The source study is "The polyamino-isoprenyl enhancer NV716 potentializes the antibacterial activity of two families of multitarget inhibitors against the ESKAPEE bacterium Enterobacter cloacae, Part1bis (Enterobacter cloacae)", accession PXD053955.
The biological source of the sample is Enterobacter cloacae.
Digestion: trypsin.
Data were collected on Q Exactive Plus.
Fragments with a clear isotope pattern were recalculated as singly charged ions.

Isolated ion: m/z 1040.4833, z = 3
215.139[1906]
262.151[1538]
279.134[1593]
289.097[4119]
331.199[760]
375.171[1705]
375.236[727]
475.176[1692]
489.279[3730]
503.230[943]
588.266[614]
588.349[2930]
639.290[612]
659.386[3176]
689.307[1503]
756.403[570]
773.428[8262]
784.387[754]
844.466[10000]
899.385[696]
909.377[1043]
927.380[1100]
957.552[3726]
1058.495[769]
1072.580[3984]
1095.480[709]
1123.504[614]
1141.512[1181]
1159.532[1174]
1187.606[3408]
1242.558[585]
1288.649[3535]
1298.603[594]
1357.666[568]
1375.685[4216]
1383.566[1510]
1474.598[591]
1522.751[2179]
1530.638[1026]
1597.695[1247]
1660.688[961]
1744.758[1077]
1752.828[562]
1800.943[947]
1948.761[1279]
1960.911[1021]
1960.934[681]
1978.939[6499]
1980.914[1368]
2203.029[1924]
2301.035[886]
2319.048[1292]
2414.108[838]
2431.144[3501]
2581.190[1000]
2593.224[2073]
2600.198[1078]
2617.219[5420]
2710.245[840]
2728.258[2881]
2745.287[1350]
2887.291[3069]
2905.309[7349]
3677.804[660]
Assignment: TIC[Carbamidomethyl]QWIDSHPETEFSTDDLANAVNISR
Confidence in the match: high
Modifications: carbamidomethylation on C3
Molecular formula: C133H203N37O48S
Calculated mass: 3118.4302 Da
Mass error: -0.7 ppm
Backbone bonds with an ion: 21 of 26
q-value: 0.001
Protein match: Transcriptional regulatory protein (dcuR, A0A7H8UF63)
Organism: Enterobacter cloacae
Order not shown by the fragments: T1-I2, P10-E13, S26-R27
Peak labels:
215.139[1906] [b2]
262.151[1538] [y2]
279.134[1593] [?]
289.097[4119] [int(C[Carbamidomethyl]Q)]
331.199[760] [?]
375.171[1705] [b3]
375.236[727] [y3]
475.176[1692] [int(C[Carbamidomethyl]QW)]
489.279[3730] [y4]
503.230[943] [b4]
588.266[614] [int(IC[Carbamidomethyl]QW)]
588.349[2930] [y5]
639.290[612] [?]
659.386[3176] [y6]
689.307[1503] [b5]
756.403[570] [y7-NH3]
773.428[8262] [y7]
784.387[754] [b6-H2O]
844.466[10000] [y8]
899.385[696] [?]
909.377[1043] [?]
927.380[1100] [?]
957.552[3726] [y9]
1058.495[769] [y19++]
1072.580[3984] [y10]
1095.480[709] [?]
1123.504[614] [b9-H2O]
1141.512[1181] [b9]
1159.532[1174] [y21++]
1187.606[3408] [y11]
1242.558[585] [?]
1288.649[3535] [y12]
1298.603[594] [?]
1357.666[568] [y13-H2O]
1375.685[4216] [y13]
1383.566[1510] [?]
1474.598[591] [?]
1522.751[2179] [y14]
1530.638[1026] [?]
1597.695[1247] [b13]
1660.688[961] [?]
1744.758[1077] [b14]
1752.828[562] [?]
1800.943[947] [?]
1948.761[1279] [?]
1960.911[1021] [?]
1960.934[681] [y18-H2O]
1978.939[6499] [y18]
1980.914[1368] [?]
2203.029[1924] [y20]
2301.035[886] [y21-NH3]
2319.048[1292] [?]
2414.108[838] [y22-NH3]
2431.144[3501] [y22]
2581.190[1000] [?]
2593.224[2073] [?]
2600.198[1078] [y23-NH3]
2617.219[5420] [y23]
2710.245[840] [?]
2728.258[2881] [y24-NH3]
2745.287[1350] [y24]
2887.291[3069] [y25-H2O]
2905.309[7349] [y25]
3677.804[660] [?]